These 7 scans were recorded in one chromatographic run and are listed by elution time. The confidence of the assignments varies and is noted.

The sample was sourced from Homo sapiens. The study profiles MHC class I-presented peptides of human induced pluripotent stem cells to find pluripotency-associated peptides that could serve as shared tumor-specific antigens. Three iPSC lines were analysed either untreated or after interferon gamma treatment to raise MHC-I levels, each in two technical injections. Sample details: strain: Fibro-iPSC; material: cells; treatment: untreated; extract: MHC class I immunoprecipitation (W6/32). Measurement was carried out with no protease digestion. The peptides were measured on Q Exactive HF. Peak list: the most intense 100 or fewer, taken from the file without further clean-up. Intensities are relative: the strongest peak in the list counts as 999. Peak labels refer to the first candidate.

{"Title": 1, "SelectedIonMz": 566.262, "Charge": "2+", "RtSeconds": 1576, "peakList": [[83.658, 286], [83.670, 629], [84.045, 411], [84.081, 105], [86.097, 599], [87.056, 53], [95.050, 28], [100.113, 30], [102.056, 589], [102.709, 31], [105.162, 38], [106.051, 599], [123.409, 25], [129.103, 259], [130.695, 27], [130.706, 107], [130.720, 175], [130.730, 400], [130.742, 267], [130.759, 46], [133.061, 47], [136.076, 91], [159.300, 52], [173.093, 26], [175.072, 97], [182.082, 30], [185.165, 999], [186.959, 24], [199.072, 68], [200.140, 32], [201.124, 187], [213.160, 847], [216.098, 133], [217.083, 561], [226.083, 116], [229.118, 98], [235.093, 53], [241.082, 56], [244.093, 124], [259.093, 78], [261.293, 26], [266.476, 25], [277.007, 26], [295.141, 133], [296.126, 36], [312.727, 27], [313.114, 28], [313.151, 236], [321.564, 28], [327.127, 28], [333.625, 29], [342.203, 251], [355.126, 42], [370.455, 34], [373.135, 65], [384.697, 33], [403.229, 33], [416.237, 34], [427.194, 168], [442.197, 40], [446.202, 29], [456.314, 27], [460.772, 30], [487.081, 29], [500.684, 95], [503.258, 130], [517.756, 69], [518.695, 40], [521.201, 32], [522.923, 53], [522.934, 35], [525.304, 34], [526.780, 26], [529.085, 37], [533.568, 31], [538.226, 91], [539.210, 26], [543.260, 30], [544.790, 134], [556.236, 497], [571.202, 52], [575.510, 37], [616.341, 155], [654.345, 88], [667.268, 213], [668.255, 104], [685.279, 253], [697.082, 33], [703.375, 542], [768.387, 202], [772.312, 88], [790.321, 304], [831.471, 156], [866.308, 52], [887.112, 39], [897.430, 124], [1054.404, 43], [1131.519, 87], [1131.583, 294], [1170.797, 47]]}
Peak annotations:
84.045 immonium E-H2O
86.097 immonium L/I
87.056 immonium N
102.056 immonium E
106.051 y1
185.165 a2
213.160 b2
217.083 y2-H2O
235.093 y2
295.141 internal-PSQ-H2O
313.151 internal-PSQ
342.203 b3
355.126 internal-NEE-H2O
373.135 internal-NEE
427.194 internal-PSQN
442.197 internal-EPSQ
556.236 internal-PSQNE
654.345 b6
685.279 internal-PSQNEE
768.387 b7
772.312 y7-H2O
790.321 y7
897.430 b8
1131.519 prec
First choice: IVEPSQNEES
Conf.: 0.95
Intensity explained: 52%; Source protein: Zinc finger HIT domain-containing protein 3 (ZNHIT3, Q15649); Protein positions: 146-155; Order not shown by the fragments: I1-V2, P4-Q6

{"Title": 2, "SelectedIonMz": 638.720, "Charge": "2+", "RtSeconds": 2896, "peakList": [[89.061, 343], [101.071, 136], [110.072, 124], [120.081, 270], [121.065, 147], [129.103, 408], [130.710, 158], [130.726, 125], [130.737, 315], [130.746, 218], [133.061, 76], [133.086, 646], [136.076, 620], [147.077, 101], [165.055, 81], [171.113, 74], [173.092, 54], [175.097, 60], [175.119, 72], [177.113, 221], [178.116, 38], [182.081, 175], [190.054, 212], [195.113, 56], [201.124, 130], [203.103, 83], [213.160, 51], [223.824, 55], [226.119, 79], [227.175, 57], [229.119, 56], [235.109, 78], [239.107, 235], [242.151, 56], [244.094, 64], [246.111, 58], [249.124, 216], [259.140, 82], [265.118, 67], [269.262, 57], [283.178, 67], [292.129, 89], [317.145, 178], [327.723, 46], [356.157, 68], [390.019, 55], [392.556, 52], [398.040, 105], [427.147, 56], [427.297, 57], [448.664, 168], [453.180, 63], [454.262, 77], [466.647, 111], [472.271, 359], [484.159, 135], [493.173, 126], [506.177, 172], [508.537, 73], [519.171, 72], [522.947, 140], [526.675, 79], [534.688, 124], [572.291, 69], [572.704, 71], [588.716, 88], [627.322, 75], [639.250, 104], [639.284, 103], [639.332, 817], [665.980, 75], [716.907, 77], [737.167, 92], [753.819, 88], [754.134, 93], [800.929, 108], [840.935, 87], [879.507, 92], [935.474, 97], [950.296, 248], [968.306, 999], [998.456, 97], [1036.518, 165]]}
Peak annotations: none made
First choice: not identified

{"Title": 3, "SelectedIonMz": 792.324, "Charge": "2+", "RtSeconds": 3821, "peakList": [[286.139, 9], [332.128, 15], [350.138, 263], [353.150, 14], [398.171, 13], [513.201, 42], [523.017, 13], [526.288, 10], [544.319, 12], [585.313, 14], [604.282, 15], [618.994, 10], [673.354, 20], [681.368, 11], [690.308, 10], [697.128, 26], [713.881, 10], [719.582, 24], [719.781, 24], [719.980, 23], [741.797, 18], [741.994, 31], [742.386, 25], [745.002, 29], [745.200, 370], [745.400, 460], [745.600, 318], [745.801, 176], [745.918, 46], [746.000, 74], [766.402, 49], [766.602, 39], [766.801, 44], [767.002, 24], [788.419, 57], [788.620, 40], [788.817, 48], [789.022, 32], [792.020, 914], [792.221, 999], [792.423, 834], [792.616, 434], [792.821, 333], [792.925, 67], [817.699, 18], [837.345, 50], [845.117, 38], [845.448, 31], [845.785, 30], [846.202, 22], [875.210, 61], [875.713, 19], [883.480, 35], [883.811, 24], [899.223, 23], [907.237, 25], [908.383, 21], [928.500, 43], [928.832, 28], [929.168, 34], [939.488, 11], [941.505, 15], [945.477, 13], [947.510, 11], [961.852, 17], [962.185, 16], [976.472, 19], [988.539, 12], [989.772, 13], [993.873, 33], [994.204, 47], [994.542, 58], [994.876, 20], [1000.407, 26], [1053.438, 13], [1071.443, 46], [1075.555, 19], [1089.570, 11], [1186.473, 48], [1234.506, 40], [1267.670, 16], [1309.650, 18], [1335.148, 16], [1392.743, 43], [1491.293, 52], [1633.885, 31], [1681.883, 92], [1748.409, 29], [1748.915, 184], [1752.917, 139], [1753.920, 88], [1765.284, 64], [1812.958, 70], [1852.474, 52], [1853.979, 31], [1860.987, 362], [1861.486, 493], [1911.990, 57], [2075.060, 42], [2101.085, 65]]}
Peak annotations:
286.139 y3-CH4SO
332.128 y3-H2O
350.138 y3
398.171 b3
513.201 y4
908.383 b7
1053.438 b8-H2O
1071.443 b8
1186.473 y9
1234.506 b9
First choice: YAYPYSYYYPM(ox)S
Conf.: 0.75

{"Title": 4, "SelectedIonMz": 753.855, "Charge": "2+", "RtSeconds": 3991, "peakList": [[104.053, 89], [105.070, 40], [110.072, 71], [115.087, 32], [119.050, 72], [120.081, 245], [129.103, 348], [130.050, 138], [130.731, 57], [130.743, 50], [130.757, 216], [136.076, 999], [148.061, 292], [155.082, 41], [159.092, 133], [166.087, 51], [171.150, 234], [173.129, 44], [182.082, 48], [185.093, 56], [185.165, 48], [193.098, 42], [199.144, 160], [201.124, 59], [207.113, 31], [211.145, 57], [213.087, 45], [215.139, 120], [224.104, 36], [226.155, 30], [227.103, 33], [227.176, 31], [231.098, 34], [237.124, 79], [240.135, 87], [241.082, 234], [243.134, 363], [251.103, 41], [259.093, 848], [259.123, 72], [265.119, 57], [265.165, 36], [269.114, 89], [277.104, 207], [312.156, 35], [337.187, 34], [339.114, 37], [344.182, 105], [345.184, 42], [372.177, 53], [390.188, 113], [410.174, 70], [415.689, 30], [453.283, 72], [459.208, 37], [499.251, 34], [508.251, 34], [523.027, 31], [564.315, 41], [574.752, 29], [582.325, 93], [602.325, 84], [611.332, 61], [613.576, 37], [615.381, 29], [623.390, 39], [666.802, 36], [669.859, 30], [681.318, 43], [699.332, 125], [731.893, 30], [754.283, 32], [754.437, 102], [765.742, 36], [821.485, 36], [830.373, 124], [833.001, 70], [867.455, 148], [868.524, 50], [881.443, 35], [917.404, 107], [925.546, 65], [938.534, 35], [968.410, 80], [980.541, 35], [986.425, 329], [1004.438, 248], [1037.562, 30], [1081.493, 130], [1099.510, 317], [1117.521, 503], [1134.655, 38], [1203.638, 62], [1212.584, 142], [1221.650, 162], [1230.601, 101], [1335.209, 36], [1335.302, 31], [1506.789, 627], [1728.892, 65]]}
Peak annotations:
104.053 immonium M
130.050 y1-H2O
148.061 y1
240.135 b2
259.093 y2-H2O
277.104 y2
372.177 y3-H2O
390.188 y3
415.689 b8^2
459.208 b9^2
499.251 b5
681.318 b7-H2O
699.332 b7
830.373 b8
917.404 b9
986.425 b10-H2O
1004.438 b10
1099.510 b11-H2O
1117.521 b11
1212.584 b12-H2O
1230.601 b12
First choice: (pyro)-QKTGTAEMSSILEE
Conf.: 0.99
Intensity explained: 35%; Source protein: ATP synthase F(1) complex subunit alpha, mitochondrial (ATP5F1A, P25705); Protein positions: 44-57; Order not shown by the fragments: Q1-K2, T3-T5, A6-E7

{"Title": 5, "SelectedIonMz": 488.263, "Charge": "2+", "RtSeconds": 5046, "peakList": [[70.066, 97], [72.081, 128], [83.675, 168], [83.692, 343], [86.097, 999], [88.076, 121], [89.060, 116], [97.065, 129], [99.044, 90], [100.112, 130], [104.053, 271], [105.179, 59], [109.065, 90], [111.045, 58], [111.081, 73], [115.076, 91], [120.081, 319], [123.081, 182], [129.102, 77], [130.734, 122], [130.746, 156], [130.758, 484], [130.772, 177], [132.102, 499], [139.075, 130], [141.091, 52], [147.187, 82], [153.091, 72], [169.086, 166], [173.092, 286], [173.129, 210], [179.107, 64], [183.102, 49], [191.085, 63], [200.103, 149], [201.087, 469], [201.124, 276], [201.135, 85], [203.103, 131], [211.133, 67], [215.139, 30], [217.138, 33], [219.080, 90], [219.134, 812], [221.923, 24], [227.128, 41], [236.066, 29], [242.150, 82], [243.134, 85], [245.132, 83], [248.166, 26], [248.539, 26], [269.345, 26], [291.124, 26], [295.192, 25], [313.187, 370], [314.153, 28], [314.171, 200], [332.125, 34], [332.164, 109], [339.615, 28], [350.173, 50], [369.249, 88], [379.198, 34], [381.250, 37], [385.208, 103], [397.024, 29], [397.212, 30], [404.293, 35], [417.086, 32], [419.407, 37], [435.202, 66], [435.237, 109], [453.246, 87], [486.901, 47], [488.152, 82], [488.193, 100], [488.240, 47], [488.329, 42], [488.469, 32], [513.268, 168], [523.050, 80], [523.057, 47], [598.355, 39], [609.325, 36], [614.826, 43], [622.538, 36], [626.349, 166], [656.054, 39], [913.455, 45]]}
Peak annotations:
86.097 immonium L/I
104.053 immonium M
132.102 y1
173.092 a2
191.085 internal-MS-CO
200.103 internal-AQ
201.087 b2
201.124 y2-H2O
215.139 internal-EI-CO
217.138 internal-LM-CO
219.080 internal-MS
219.134 y2
242.150 internal-QL
243.134 internal-EI
245.132 internal-LM
313.187 internal-IAQ
314.171 b3
332.164 y3-H2O
350.173 y3
385.208 b4
513.268 b5
598.355 a6
609.325 b6-NH3
626.349 b6
First choice: AEIAQLMSL
Conf.: 0.98
Intensity explained: 48%; Order not shown by the fragments: A1-E2

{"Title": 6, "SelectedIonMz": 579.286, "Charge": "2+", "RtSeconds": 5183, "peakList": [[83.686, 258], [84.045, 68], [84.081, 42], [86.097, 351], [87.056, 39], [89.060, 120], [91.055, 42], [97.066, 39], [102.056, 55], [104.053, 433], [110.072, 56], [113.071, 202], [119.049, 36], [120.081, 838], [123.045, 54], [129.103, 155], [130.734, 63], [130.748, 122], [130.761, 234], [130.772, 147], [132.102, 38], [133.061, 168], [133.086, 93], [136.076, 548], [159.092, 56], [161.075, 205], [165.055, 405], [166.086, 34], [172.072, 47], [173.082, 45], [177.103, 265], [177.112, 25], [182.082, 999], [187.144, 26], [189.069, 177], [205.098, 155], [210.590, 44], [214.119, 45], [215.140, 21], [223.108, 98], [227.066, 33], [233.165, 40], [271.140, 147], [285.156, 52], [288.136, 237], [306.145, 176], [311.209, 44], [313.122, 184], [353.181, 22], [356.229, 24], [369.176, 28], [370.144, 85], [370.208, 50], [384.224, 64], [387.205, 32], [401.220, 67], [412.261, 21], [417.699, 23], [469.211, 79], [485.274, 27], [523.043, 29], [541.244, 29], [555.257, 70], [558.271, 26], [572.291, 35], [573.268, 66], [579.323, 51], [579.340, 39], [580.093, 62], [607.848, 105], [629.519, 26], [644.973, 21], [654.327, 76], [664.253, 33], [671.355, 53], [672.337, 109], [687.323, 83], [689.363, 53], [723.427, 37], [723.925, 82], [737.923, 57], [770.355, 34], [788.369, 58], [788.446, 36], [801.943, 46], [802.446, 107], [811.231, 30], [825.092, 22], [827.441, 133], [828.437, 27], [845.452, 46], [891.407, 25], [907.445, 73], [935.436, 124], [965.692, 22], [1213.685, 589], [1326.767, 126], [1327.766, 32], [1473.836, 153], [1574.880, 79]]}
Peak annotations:
86.097 immonium L/I
87.056 immonium N
104.053 immonium M
120.081 immonium F
136.076 immonium Y
161.075 internal-GM-CO
172.072 internal-GN
177.103 a2
182.082 y1
187.144 internal-TL-CO
189.069 internal-GM
205.098 b2
214.119 internal-NV
215.140 internal-TL
271.140 internal-GNV
285.156 internal-LGN
288.136 b3-H2O
306.145 b3
313.122 y2
370.144 y3
370.208 internal-GNVV
384.224 internal-LGNV
387.205 internal-VVGM
401.220 b4-H2O
469.211 y4
573.268 b6-NH3
671.355 b7-H2O
672.337 b7-NH3
689.363 b7
827.441 b9-H2O
828.437 b9-H2O 13C
845.452 b9
First choice: GFTLGNVVGMY
Conf.: 0.98
Intensity explained: 52%; Source protein: Short transmembrane mitochondrial protein 1 (STMP1, E0CX11); Protein positions: 7-17; Order not shown by the fragments: G1-F2, L4-V7

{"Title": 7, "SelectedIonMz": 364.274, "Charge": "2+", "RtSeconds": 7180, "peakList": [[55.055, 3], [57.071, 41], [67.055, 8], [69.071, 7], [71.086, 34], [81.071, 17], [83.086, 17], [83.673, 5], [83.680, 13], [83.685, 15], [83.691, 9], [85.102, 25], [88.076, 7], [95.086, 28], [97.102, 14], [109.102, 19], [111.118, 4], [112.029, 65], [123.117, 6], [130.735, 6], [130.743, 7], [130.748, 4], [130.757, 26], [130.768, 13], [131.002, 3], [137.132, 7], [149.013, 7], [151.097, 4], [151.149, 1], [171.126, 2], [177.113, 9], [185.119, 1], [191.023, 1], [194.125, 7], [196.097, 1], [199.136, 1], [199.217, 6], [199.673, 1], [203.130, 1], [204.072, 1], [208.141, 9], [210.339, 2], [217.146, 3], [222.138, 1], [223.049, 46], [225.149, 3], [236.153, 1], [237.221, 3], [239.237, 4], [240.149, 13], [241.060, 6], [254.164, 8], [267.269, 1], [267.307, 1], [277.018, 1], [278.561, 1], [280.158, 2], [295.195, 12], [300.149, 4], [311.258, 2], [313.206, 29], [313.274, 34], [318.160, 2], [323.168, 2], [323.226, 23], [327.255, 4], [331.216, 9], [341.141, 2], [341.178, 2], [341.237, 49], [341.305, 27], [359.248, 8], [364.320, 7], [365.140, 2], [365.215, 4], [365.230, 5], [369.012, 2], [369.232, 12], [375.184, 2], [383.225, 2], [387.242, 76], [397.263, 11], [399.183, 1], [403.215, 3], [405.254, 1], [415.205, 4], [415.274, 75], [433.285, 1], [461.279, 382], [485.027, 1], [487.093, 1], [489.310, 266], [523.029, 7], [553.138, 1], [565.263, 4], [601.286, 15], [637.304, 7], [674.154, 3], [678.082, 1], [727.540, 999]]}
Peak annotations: none made
First choice: no reliable match